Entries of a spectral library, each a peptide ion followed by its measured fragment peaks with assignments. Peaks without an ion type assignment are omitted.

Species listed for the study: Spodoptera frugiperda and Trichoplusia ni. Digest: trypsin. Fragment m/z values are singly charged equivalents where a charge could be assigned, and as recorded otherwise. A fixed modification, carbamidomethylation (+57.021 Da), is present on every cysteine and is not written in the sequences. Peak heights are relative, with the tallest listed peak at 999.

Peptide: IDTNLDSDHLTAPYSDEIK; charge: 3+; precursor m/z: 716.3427
110.072	520	immonium H
129.103	590	y1-H2O
130.087	348	y1-NH3
136.076	345	immonium Y
147.113	655	y1
187.144	396	int(LT-CO)
201.124	638	a2
215.139	298	int(LT)
216.098	317	int(TN)
229.118	704	b2
260.197	446	y2
463.184	232	int(PYSD)
591.299	190	y5
592.223	211	int(PYSDE)
851.414	999	y7
922.451	327	y8
1023.499	662	y9
1136.581	236	y10
1590.728	241	y14
2033.923	208	y18
P(correct): 0.99

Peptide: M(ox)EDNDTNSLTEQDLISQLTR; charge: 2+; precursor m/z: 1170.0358
158.093	39	y1-NH3
175.119	280	y1
213.087	48	b2-CH4SO
216.098	55	int(TN)
230.077	61	int(DN)
249.090	106	a2
259.075	77	b2-H2O
276.167	204	y2
277.086	217	b2
328.115	53	b3-CH4SO
389.251	186	y3
392.112	143	b3
506.156	70	b4
517.309	143	y4
557.183	63	b5-CH4SO
604.341	999	y5
621.181	121	b5
717.424	276	y6
830.510	419	y7
945.535	280	y8
1056.568	40	y9-NH3
1073.595	410	y9
1184.630	64	y10-H2O
1202.639	462	y10
1285.677	38	y11-H2O
1286.654	70	y11-NH3
1303.686	996	y11
1416.766	388	y12
1503.799	387	y13
1617.831	140	y14
1718.897	124	y15
1833.920	80	y16
P(correct): 0.99

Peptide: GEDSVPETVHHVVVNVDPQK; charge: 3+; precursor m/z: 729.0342
110.072	88	immonium H
129.102	88	y1-H2O
147.113	104	y1
159.077	289	a2
187.071	445	b2
203.066	125	int(DS)
209.092	157	int(PE-H2O)
226.119	362	int(PQ)
227.102	86	int(PE)
258.144	88	y2-NH3
302.098	152	b3
310.139	72	int(PET-H2O)
328.149	110	int(PET)
371.120	241	b4-H2O
372.224	999	y3
389.129	151	b4
487.251	71	y4
564.278	125	int(PETVH)
701.338	195	int(PETVHH)
898.497	71	y8
1134.626	175	y10
1271.686	148	y11
1697.896	513	y15
P(correct): 0.99

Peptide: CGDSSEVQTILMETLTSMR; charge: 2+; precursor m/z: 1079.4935
175.119	283	y1
333.086	326	b3
420.117	155	b4
636.191	143	b6
708.369	194	y6
837.416	183	y7
968.449	380	y8
1081.535	999	y9
1295.669	645	y11
1405.720	187	y12-H2O
1423.727	787	y12
1522.787	259	y13
1651.843	145	y14
P(correct): 0.99

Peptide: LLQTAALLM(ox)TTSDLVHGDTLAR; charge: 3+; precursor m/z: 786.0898
110.072	207	immonium H
175.119	263	y1
185.128	130	int(AL)
185.165	221	int(LV-CO)
199.181	560	a2
212.103	160	int(QT-H2O)
213.159	157	int(LV)
227.176	263	b2
230.114	141	int(QT)
242.150	142	int(LQ)
244.129	190	int(TAA)
460.288	324	y4
632.336	441	y6
766.874	136	y14²⁺
769.395	999	y7
868.465	302	y8
981.551	212	y9
1096.578	168	y10
1183.602	181	y11
1284.654	356	y12
1385.699	599	y13
1468.736	372	y14-CH4SO
1581.824	198	y15-CH4SO
1645.822	138	y15
P(correct): 0.99

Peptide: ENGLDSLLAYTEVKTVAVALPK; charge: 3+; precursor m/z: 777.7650
129.102	299	y1-H2O
136.076	229	immonium Y
143.118	100	int(GL-CO)
147.113	200	y1
171.113	140	int(GL)
173.129	70	int(SL-CO)
185.129	74	int(LA)
201.123	128	int(SL)
226.082	367	b2-H2O
226.155	174	y2-H2O
244.093	115	b2
244.166	999	y2
283.103	207	b3-H2O
298.140	161	int(LDS-H2O)
301.115	134	b3
316.150	113	int(LDS)
357.250	93	y3
396.187	74	b4-H2O
798.510	94	y8
926.601	125	y9
1025.671	81	y10
1255.761	95	y12
1418.832	78	y13
1489.863	236	y14
1602.951	147	y15
P(correct): 0.99